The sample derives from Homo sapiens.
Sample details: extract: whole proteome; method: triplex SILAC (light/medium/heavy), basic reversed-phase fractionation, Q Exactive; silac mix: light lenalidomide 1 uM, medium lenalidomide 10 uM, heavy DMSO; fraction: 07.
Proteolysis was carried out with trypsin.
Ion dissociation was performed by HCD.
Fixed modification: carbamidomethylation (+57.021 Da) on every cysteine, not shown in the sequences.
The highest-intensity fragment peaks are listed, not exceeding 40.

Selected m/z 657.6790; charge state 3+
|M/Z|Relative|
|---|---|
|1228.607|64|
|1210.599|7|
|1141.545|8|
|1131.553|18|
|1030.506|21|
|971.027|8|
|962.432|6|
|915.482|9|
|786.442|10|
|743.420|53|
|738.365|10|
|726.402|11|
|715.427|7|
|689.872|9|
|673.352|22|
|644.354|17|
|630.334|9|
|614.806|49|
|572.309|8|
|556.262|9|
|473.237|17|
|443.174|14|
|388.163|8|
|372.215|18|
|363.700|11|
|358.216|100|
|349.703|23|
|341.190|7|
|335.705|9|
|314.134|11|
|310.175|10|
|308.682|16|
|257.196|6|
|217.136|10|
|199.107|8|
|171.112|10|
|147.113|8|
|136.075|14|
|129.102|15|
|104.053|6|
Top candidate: KKCNLVPTDEITVYYK
Match probability: 0.99
Other possibilities: none close
Mass error: -1.6 ppm | Matched intensity: 67% | Bonds covered: 12 of 15 | From protein: Isoleucine--tRNA ligase, cytoplasmic (IARS1, P41252) | Location: 999-1014 | Species: Homo sapiens | Measured neutral mass: 1970.015 Da
Peaks accounted for:
147.113,y1+
310.175,y2+
473.237,y3+
572.309,y4+
673.352,y5+
786.442,y6+
915.482,y7+
1030.506,y8+
1131.553,y9+
1228.607,y10+
614.806,y10++
257.196,b2+
129.102,b2++
644.354,b5+
743.420,b6+
372.215,b6++
1210.599,y10-H2O+
726.402,b6-NH3+
363.700,b6-NH3++
715.427,a6+
171.112,int(PT-CO)
199.107,int(PT)
314.134,int(PTD)
388.163,int(CNL)
443.174,int(PTDE)
556.262,int(PTDEI)
136.075,Y immonium